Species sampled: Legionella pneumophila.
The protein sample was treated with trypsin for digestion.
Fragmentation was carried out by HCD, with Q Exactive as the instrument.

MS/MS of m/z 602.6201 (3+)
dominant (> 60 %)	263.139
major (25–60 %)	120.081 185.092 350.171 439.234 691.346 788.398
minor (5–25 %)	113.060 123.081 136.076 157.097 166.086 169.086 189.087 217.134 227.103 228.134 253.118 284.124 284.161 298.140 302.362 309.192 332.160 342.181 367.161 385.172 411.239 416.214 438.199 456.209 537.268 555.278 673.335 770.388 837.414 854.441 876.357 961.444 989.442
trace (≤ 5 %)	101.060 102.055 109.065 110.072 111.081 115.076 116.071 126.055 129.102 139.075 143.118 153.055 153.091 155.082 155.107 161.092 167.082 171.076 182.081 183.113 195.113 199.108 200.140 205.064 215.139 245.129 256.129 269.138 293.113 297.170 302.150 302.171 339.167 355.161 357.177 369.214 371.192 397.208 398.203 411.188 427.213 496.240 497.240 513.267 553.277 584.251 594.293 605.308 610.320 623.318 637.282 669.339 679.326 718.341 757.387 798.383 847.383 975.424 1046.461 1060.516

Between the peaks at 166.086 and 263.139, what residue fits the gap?
The step is 97.053; proline (P) has residue mass 97.053 and matches it.

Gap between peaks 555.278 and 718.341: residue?
That is a gap of 163.063, so it matches tyrosine (Y) (residue mass 163.063).

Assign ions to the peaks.
102.055 = imm. E, 110.072 = imm. H, 120.081 = imm. F, 136.076 = imm. Y, 166.086 = y1, 228.134 = a3, 245.129 = y2-H2O, 256.129 = b3, 263.139 = y2, 284.124 = internal GPE, 298.140 = internal PEA, 355.161 = internal GPEA, 357.177 = a4, 367.161 = b4-H2O, 385.172 = b4, 397.208 = internal PEAV, 438.199 = b5-H2O, 456.209 = b5, 537.268 = b6-H2O, 555.278 = b6, 718.341 = b7, 847.383 = b8

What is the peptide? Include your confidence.
- TGPEAVYELEHM[+15.9949]GLPF [98%]

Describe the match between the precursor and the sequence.
The m/z should be 602.6187 in theory, so the error is +2.4 ppm.

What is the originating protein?
Succinate dehydrogenase flavoprotein subunit (sdhA, A0AAN5KTJ4), residues 91 to 106.